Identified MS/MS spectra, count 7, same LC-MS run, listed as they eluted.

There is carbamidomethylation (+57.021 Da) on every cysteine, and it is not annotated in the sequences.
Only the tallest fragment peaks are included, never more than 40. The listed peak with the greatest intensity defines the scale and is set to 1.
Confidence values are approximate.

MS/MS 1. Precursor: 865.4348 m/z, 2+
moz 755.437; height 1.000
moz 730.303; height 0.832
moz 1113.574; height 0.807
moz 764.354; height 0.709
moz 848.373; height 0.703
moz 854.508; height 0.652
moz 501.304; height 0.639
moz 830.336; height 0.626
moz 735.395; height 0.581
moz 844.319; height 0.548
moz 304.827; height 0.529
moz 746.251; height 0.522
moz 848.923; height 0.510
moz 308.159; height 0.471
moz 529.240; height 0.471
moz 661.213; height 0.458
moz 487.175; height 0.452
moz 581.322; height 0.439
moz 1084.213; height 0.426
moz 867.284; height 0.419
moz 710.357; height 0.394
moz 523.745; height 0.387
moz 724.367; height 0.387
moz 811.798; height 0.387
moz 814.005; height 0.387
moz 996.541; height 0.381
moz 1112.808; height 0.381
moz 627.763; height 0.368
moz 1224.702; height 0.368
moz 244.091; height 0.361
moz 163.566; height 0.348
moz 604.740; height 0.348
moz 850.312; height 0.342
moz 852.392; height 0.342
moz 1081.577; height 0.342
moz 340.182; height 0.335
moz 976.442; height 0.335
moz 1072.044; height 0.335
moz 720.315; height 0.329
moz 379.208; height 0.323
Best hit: AGDFDQEIVPVTVPSR
Confidence: highly likely, 90%
Molecular formula: C76H120N20O26
Intensity explained: 18%
Identified fragments:
moz 755.437; height 1.000; annotation y7
moz 730.303; height 0.832; annotation ?
moz 1113.574; height 0.807; annotation ?
moz 764.354; height 0.709; annotation ?
moz 848.373; height 0.703; annotation ?
moz 854.508; height 0.652; annotation y8
moz 501.304; height 0.639; annotation ?
moz 830.336; height 0.626; annotation ?
moz 735.395; height 0.581; annotation y13-17^2
moz 844.319; height 0.548; annotation ?
moz 304.827; height 0.529; annotation ?
moz 746.251; height 0.522; annotation b7-17
moz 848.923; height 0.510; annotation ?
moz 308.159; height 0.471; annotation ?
moz 529.240; height 0.471; annotation ?
moz 661.213; height 0.458; annotation ?
moz 487.175; height 0.452; annotation ?
moz 581.322; height 0.439; annotation ?
moz 1084.213; height 0.426; annotation ?
moz 867.284; height 0.419; annotation ?
moz 710.357; height 0.394; annotation ?
moz 523.745; height 0.387; annotation ?
moz 724.367; height 0.387; annotation ?
moz 811.798; height 0.387; annotation ?
moz 814.005; height 0.387; annotation ?
moz 996.541; height 0.381; annotation ?
moz 1112.808; height 0.381; annotation ?
moz 627.763; height 0.368; annotation ?
moz 1224.702; height 0.368; annotation y11
moz 244.091; height 0.361; annotation b3
moz 163.566; height 0.348; annotation ?
moz 604.740; height 0.348; annotation ?
moz 850.312; height 0.342; annotation ?
moz 852.392; height 0.342; annotation ?
moz 1081.577; height 0.342; annotation ?
moz 340.182; height 0.335; annotation ?
moz 976.442; height 0.335; annotation ?
moz 1072.044; height 0.335; annotation ?
moz 720.315; height 0.329; annotation ?
moz 379.208; height 0.323; annotation ?

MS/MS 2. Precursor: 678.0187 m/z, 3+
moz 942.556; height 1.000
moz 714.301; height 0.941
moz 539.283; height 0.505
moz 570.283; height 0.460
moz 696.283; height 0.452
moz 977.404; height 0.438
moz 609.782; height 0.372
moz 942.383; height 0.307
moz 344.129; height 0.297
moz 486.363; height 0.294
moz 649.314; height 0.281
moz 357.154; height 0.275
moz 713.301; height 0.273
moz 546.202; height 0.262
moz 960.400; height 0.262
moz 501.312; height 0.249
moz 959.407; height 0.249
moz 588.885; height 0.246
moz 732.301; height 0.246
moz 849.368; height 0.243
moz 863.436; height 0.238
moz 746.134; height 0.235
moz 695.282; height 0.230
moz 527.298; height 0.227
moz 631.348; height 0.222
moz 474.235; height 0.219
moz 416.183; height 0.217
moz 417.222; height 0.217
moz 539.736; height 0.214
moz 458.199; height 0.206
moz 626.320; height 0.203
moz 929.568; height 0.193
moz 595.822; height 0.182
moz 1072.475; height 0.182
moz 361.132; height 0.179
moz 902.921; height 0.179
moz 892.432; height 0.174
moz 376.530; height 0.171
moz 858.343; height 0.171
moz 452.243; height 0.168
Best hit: HPNYNSYTINNDILLIK
Confidence: highly likely, 90%
Molecular formula: C92H142N24O28
Intensity explained: 31%
Identified fragments:
moz 942.556; height 1.000; annotation y8
moz 714.301; height 0.941; annotation ?
moz 539.283; height 0.505; annotation ?
moz 570.283; height 0.460; annotation ?
moz 696.283; height 0.452; annotation b6-17
moz 977.404; height 0.438; annotation b8
moz 609.782; height 0.372; annotation ?
moz 942.383; height 0.307; annotation ?
moz 344.129; height 0.297; annotation ?
moz 486.363; height 0.294; annotation y4
moz 649.314; height 0.281; annotation ?
moz 357.154; height 0.275; annotation b6^2
moz 713.301; height 0.273; annotation b6
moz 546.202; height 0.262; annotation ?
moz 960.400; height 0.262; annotation ?
moz 501.312; height 0.249; annotation ?
moz 959.407; height 0.249; annotation b8-18
moz 588.885; height 0.246; annotation ?
moz 732.301; height 0.246; annotation ?
moz 849.368; height 0.243; annotation ?
moz 863.436; height 0.238; annotation ?
moz 746.134; height 0.235; annotation ?
moz 695.282; height 0.230; annotation b6-18
moz 527.298; height 0.227; annotation ?
moz 631.348; height 0.222; annotation ?
moz 474.235; height 0.219; annotation ?
moz 416.183; height 0.217; annotation ?
moz 417.222; height 0.217; annotation ?
moz 539.736; height 0.214; annotation ?
moz 458.199; height 0.206; annotation ?
moz 626.320; height 0.203; annotation ?
moz 929.568; height 0.193; annotation ?
moz 595.822; height 0.182; annotation ?
moz 1072.475; height 0.182; annotation b9-18
moz 361.132; height 0.179; annotation ?
moz 902.921; height 0.179; annotation ?
moz 892.432; height 0.174; annotation ?
moz 376.530; height 0.171; annotation ?
moz 858.343; height 0.171; annotation b7-18
moz 452.243; height 0.168; annotation ?

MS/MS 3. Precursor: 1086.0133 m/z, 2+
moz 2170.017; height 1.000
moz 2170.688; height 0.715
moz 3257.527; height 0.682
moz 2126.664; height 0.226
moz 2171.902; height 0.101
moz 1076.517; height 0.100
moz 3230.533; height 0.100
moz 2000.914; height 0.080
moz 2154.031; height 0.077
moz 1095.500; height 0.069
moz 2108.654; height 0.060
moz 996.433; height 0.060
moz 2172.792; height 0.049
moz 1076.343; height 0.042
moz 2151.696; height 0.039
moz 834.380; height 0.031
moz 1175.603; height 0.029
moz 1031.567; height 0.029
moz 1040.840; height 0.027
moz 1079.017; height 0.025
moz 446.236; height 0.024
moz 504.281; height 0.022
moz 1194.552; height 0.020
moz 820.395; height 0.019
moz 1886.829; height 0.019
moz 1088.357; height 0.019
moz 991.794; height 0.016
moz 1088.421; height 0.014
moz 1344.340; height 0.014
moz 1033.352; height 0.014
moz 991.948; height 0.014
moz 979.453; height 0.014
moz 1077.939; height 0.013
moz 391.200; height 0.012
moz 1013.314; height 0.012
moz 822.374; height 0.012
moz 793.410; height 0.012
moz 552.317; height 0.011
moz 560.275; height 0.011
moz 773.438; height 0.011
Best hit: GILGYTEDQVVSSDFNGDVR
Confidence: highly likely, 90%
Molecular formula: C93H143N25O35
Intensity explained: 12%
Identified fragments:
moz 2170.017; height 1.000; annotation ?
moz 2170.688; height 0.715; annotation ?
moz 3257.527; height 0.682; annotation ?
moz 2126.664; height 0.226; annotation ?
moz 2171.902; height 0.101; annotation ?
moz 1076.517; height 0.100; annotation b10
moz 3230.533; height 0.100; annotation ?
moz 2000.914; height 0.080; annotation y18
moz 2154.031; height 0.077; annotation ?
moz 1095.500; height 0.069; annotation y10
moz 2108.654; height 0.060; annotation ?
moz 996.433; height 0.060; annotation y9
moz 2172.792; height 0.049; annotation ?
moz 1076.343; height 0.042; annotation ?
moz 2151.696; height 0.039; annotation ?
moz 834.380; height 0.031; annotation y15^2
moz 1175.603; height 0.029; annotation b11
moz 1031.567; height 0.029; annotation ?
moz 1040.840; height 0.027; annotation ?
moz 1079.017; height 0.025; annotation ?
moz 446.236; height 0.024; annotation y4
moz 504.281; height 0.022; annotation b5
moz 1194.552; height 0.020; annotation y11
moz 820.395; height 0.019; annotation ?
moz 1886.829; height 0.019; annotation ?
moz 1088.357; height 0.019; annotation ?
moz 991.794; height 0.016; annotation ?
moz 1088.421; height 0.014; annotation ?
moz 1344.340; height 0.014; annotation ?
moz 1033.352; height 0.014; annotation ?
moz 991.948; height 0.014; annotation y18-18^2
moz 979.453; height 0.014; annotation ?
moz 1077.939; height 0.013; annotation ?
moz 391.200; height 0.012; annotation ?
moz 1013.314; height 0.012; annotation ?
moz 822.374; height 0.012; annotation y7
moz 793.410; height 0.012; annotation ?
moz 552.317; height 0.011; annotation ?
moz 560.275; height 0.011; annotation y5
moz 773.438; height 0.011; annotation ?

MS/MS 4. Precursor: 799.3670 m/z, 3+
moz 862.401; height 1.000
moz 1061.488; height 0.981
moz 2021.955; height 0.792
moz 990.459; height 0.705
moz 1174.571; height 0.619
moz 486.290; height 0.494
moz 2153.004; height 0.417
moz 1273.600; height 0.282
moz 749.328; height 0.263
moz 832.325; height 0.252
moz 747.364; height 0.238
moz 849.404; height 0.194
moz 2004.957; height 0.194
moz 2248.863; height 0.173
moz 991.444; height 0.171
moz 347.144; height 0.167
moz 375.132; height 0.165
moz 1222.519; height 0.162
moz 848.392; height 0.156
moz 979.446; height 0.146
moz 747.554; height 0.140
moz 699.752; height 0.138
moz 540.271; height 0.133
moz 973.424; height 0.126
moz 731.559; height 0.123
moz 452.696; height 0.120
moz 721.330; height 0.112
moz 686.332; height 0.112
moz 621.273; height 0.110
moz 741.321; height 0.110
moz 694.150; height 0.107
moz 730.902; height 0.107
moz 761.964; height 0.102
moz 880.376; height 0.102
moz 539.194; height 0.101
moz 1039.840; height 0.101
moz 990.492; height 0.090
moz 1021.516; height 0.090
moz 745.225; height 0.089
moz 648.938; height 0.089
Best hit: NEMPISCYQVLAQDCTPELK
Confidence: highly likely, 90%
Molecular formula: C101H162N26O35S3
Intensity explained: 64%
Identified fragments:
moz 862.401; height 1.000; annotation y7
moz 1061.488; height 0.981; annotation y9
moz 2021.955; height 0.792; annotation y17
moz 990.459; height 0.705; annotation y8
moz 1174.571; height 0.619; annotation y10
moz 486.290; height 0.494; annotation y4
moz 2153.004; height 0.417; annotation y18
moz 1273.600; height 0.282; annotation ?
moz 749.328; height 0.263; annotation int(PISCYQ)
moz 832.325; height 0.252; annotation b7
moz 747.364; height 0.238; annotation y6
moz 849.404; height 0.194; annotation ?
moz 2004.957; height 0.194; annotation ?
moz 2248.863; height 0.173; annotation ?
moz 991.444; height 0.171; annotation ?
moz 347.144; height 0.167; annotation ?
moz 375.132; height 0.165; annotation b3
moz 1222.519; height 0.162; annotation b10
moz 848.392; height 0.156; annotation ?
moz 979.446; height 0.146; annotation ?
moz 747.554; height 0.140; annotation ?
moz 699.752; height 0.138; annotation ?
moz 540.271; height 0.133; annotation ?
moz 973.424; height 0.126; annotation y8-17
moz 731.559; height 0.123; annotation ?
moz 452.696; height 0.120; annotation ?
moz 721.330; height 0.112; annotation ?
moz 686.332; height 0.112; annotation ?
moz 621.273; height 0.110; annotation ?
moz 741.321; height 0.110; annotation ?
moz 694.150; height 0.107; annotation ?
moz 730.902; height 0.107; annotation ?
moz 761.964; height 0.102; annotation ?
moz 880.376; height 0.102; annotation ?
moz 539.194; height 0.101; annotation ?
moz 1039.840; height 0.101; annotation ?
moz 990.492; height 0.090; annotation ?
moz 1021.516; height 0.090; annotation ?
moz 745.225; height 0.089; annotation ?
moz 648.938; height 0.089; annotation ?

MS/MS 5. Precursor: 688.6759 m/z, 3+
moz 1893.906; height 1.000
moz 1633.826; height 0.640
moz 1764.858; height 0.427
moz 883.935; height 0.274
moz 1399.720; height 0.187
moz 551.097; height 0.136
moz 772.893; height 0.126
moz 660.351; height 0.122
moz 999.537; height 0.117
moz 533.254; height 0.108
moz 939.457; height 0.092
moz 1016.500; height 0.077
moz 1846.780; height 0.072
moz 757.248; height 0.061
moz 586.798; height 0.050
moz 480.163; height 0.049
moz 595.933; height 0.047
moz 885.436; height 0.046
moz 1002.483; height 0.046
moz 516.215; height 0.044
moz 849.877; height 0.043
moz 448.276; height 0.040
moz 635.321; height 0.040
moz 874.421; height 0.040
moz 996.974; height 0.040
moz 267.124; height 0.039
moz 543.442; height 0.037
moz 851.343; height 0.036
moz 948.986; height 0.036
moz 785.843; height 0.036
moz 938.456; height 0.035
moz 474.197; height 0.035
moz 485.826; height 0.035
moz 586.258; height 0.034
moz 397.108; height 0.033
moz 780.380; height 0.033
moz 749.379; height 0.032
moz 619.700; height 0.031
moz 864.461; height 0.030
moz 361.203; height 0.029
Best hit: AVEMSFNLRPICIPCTR
Confidence: highly likely, 90%
Molecular formula: C88H146N26O25S3
Intensity explained: 61%
Identified fragments:
moz 1893.906; height 1.000; annotation y15
moz 1633.826; height 0.640; annotation y13
moz 1764.858; height 0.427; annotation y14
moz 883.935; height 0.274; annotation ?
moz 1399.720; height 0.187; annotation y11
moz 551.097; height 0.136; annotation ?
moz 772.893; height 0.126; annotation ?
moz 660.351; height 0.122; annotation ?
moz 999.537; height 0.117; annotation ?
moz 533.254; height 0.108; annotation y4
moz 939.457; height 0.092; annotation ?
moz 1016.500; height 0.077; annotation y8
moz 1846.780; height 0.072; annotation ?
moz 757.248; height 0.061; annotation ?
moz 586.798; height 0.050; annotation y9^2
moz 480.163; height 0.049; annotation ?
moz 595.933; height 0.047; annotation ?
moz 885.436; height 0.046; annotation ?
moz 1002.483; height 0.046; annotation ?
moz 516.215; height 0.044; annotation y4-17
moz 849.877; height 0.043; annotation ?
moz 448.276; height 0.040; annotation ?
moz 635.321; height 0.040; annotation ?
moz 874.421; height 0.040; annotation b8-18
moz 996.974; height 0.040; annotation y16^2
moz 267.124; height 0.039; annotation y4^2
moz 543.442; height 0.037; annotation ?
moz 851.343; height 0.036; annotation ?
moz 948.986; height 0.036; annotation ?
moz 785.843; height 0.036; annotation ?
moz 938.456; height 0.035; annotation y15-18^2
moz 474.197; height 0.035; annotation ?
moz 485.826; height 0.035; annotation ?
moz 586.258; height 0.034; annotation ?
moz 397.108; height 0.033; annotation ?
moz 780.380; height 0.033; annotation ?
moz 749.379; height 0.032; annotation ?
moz 619.700; height 0.031; annotation ?
moz 864.461; height 0.030; annotation ?
moz 361.203; height 0.029; annotation ?

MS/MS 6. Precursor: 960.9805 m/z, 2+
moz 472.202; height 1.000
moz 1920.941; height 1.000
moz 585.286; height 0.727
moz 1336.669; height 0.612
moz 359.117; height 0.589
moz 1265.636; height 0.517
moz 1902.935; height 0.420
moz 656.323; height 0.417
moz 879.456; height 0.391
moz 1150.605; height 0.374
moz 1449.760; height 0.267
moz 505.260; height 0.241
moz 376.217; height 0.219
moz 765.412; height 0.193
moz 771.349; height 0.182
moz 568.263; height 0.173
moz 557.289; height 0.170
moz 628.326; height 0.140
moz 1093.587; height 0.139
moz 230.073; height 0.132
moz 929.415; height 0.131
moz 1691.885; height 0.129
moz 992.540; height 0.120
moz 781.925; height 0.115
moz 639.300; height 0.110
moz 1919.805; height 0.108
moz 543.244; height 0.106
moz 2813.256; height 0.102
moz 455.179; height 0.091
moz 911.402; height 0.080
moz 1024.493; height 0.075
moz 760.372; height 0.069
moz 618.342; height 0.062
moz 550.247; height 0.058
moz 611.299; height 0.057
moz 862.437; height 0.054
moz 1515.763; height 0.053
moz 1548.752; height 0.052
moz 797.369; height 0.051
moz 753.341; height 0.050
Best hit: NDELLADGTINFIEGTAK
Confidence: almost certain, 99%
Molecular formula: C83H133N21O31
Intensity explained: 89%
Identified fragments:
moz 472.202; height 1.000; annotation b4
moz 1920.941; height 1.000; annotation precursor
moz 585.286; height 0.727; annotation b5
moz 1336.669; height 0.612; annotation y13
moz 359.117; height 0.589; annotation b3
moz 1265.636; height 0.517; annotation y12
moz 1902.935; height 0.420; annotation ?
moz 656.323; height 0.417; annotation b6
moz 879.456; height 0.391; annotation y8
moz 1150.605; height 0.374; annotation y11
moz 1449.760; height 0.267; annotation y14
moz 505.260; height 0.241; annotation y5
moz 376.217; height 0.219; annotation y4
moz 765.412; height 0.193; annotation y7
moz 771.349; height 0.182; annotation b7
moz 568.263; height 0.173; annotation b5-17
moz 557.289; height 0.170; annotation a5
moz 628.326; height 0.140; annotation a6
moz 1093.587; height 0.139; annotation y10
moz 230.073; height 0.132; annotation b2
moz 929.415; height 0.131; annotation b9
moz 1691.885; height 0.129; annotation y16
moz 992.540; height 0.120; annotation y9
moz 781.925; height 0.115; annotation y15^2
moz 639.300; height 0.110; annotation b6-17
moz 1919.805; height 0.108; annotation ?
moz 543.244; height 0.106; annotation ?
moz 2813.256; height 0.102; annotation ?
moz 455.179; height 0.091; annotation b4-17
moz 911.402; height 0.080; annotation b9-18
moz 1024.493; height 0.075; annotation b10-18
moz 760.372; height 0.069; annotation ?
moz 618.342; height 0.062; annotation y6
moz 550.247; height 0.058; annotation ?
moz 611.299; height 0.057; annotation ?
moz 862.437; height 0.054; annotation y8-17
moz 1515.763; height 0.053; annotation ?
moz 1548.752; height 0.052; annotation ?
moz 797.369; height 0.051; annotation ?
moz 753.341; height 0.050; annotation b7-18

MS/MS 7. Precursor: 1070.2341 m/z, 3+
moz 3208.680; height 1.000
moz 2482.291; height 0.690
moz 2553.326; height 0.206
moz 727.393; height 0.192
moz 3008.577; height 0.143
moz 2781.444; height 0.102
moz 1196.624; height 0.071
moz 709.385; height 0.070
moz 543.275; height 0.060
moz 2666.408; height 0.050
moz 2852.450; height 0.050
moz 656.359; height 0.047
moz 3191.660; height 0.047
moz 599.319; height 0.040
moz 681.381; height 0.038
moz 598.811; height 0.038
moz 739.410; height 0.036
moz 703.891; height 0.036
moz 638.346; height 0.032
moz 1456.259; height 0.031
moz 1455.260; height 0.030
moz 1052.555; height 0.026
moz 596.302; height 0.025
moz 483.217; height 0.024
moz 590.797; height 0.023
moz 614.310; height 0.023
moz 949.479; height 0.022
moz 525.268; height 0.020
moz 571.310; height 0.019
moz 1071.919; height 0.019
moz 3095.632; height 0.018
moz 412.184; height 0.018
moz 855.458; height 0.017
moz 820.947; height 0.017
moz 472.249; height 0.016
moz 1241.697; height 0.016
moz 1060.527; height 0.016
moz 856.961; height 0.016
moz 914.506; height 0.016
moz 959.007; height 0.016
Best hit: LSVGADLAPEVQILAYCVLPSENVVVHSTK
Confidence: highly likely, 90%
Molecular formula: C143H234N36O45S
Intensity explained: 87%
Identified fragments:
moz 3208.680; height 1.000; annotation precursor
moz 2482.291; height 0.690; annotation y22
moz 2553.326; height 0.206; annotation y23
moz 727.393; height 0.192; annotation b8
moz 3008.577; height 0.143; annotation y28
moz 2781.444; height 0.102; annotation y25
moz 1196.624; height 0.071; annotation y11
moz 709.385; height 0.070; annotation b8-18
moz 543.275; height 0.060; annotation b6
moz 2666.408; height 0.050; annotation y24
moz 2852.450; height 0.050; annotation y26
moz 656.359; height 0.047; annotation b7
moz 3191.660; height 0.047; annotation ?
moz 599.319; height 0.040; annotation y11^2 isotope
moz 681.381; height 0.038; annotation ?
moz 598.811; height 0.038; annotation y11^2
moz 739.410; height 0.036; annotation ?
moz 703.891; height 0.036; annotation ?
moz 638.346; height 0.032; annotation b7-18
moz 1456.259; height 0.031; annotation ?
moz 1455.260; height 0.030; annotation y27^2
moz 1052.555; height 0.026; annotation b11
moz 596.302; height 0.025; annotation ?
moz 483.217; height 0.024; annotation ?
moz 590.797; height 0.023; annotation ?
moz 614.310; height 0.023; annotation ?
moz 949.479; height 0.022; annotation y17-18^2
moz 525.268; height 0.020; annotation b6-18
moz 571.310; height 0.019; annotation y5
moz 1071.919; height 0.019; annotation ?
moz 3095.632; height 0.018; annotation y29
moz 412.184; height 0.018; annotation ?
moz 855.458; height 0.017; annotation ?
moz 820.947; height 0.017; annotation ?
moz 472.249; height 0.016; annotation y4
moz 1241.697; height 0.016; annotation ?
moz 1060.527; height 0.016; annotation ?
moz 856.961; height 0.016; annotation ?
moz 914.506; height 0.016; annotation ?
moz 959.007; height 0.016; annotation ?

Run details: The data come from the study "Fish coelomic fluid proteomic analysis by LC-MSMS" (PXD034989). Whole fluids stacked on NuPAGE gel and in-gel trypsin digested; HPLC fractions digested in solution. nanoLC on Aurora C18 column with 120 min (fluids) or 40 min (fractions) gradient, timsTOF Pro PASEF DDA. Digestion protease: trypsin. Spectrometer: timsTOF Pro.